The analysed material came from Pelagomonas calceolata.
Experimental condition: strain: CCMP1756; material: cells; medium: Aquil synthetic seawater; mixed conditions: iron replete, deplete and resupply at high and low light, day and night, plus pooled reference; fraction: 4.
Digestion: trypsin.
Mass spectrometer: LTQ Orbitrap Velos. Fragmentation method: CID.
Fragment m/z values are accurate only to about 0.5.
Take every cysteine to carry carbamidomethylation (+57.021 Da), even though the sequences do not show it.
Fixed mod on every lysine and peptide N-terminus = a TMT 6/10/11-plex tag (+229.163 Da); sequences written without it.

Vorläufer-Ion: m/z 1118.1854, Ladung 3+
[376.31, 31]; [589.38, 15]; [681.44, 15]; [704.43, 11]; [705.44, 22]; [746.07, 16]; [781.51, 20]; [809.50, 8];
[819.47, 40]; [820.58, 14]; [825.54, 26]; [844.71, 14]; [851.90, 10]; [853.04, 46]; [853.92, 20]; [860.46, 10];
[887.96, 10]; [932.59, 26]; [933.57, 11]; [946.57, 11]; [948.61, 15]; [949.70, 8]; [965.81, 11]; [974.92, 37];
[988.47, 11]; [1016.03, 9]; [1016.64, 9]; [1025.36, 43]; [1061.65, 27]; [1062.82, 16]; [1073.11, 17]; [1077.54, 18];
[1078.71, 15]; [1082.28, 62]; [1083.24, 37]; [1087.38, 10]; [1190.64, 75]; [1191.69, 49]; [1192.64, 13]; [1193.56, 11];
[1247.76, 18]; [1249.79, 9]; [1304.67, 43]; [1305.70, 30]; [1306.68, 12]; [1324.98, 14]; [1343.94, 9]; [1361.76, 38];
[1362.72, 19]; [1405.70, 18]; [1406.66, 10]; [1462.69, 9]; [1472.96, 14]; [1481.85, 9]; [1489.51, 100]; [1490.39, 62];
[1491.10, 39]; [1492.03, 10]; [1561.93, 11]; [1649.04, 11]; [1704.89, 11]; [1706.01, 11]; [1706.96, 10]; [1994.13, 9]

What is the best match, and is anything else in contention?
NMTEGGEEINTGGNASAEGGGEELDDNVK (prob. 99%)

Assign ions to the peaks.
| m/z | ion |
|---|---|
| 376.31 | y1 |
| 589.38 | y3 |
| 704.43 | y4 |
| 932.59 | y6 |
| 1061.65 | y7 |
| 1247.76 | y9 |
| 1361.76 | y11 |
| 681.44 | y11++ |
| 746.07 | y12++ |
| 1561.93 | y13 |
| 781.51 | y13++ |
| 860.46 | y15++ |
| 974.92 | y18++ |
| 705.44 | b4 |
| 948.61 | b7 |
| 1077.54 | b8 |
| 1405.70 | b11 |
| 1462.69 | b12 |
| 1704.89 | b15 |
| 853.04 | b15++ |
| 1489.51 | b28++ |
| 819.47 | y5 or b6 |
| 1016.03 | b19-H2O++ or y19-H2O++ |
| 1025.36 | y19++ or b19++ |
| 1073.11 | b21-H2O++ or y20-H2O++ |
| 1082.28 | y20++ or b21++ |
| 1190.64 | y8 or b9 |
| 1304.67 | y10 or b10 |
| 1324.98 | y25++ or b25++ |
| 933.57 | y6 isotope |
| 949.70 | b7 isotope |
| 1062.82 | y7 isotope |
| 1078.71 | b8 isotope |
| 1362.72 | y11 isotope |
| 1406.66 | b11 isotope |
| 1706.01 | b15 isotope |